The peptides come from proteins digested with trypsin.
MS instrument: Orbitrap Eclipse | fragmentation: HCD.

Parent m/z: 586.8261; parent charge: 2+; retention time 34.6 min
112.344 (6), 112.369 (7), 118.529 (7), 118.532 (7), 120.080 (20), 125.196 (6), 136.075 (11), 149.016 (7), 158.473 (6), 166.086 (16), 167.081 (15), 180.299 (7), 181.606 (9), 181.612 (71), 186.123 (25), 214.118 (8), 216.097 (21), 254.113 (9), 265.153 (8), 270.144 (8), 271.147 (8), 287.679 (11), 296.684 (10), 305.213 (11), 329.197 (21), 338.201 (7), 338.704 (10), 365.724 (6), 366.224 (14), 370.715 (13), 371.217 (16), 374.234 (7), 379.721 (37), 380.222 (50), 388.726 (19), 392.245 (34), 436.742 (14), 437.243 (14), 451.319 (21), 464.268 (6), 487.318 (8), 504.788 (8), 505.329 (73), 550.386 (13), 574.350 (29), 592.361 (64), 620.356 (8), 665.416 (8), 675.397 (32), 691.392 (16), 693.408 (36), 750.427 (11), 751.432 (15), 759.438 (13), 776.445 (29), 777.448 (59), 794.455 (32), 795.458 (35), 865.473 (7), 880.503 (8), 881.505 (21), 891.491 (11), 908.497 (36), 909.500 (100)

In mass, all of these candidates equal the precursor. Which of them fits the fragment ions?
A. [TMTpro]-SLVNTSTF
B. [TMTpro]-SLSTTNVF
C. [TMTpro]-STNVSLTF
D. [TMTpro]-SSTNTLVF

(B)

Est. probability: 99%
Annotated peaks: {"505.329": "b(2)", "592.361": "b(3)", "908.497": "b(6)", "693.408": "b(4)", "392.245": "b(1)", "794.455": "b(5)", "675.397": "b(4)-H2O", "574.350": "b(3)-H2O", "776.445": "b(5)-H2O", "120.080": "Imm-F", "166.086": "y(1)", "305.213": "whole tag", "487.318": "b(2)-H2O", "665.416": "a(4)", "265.153": "y(2)", "880.503": "a(6)"}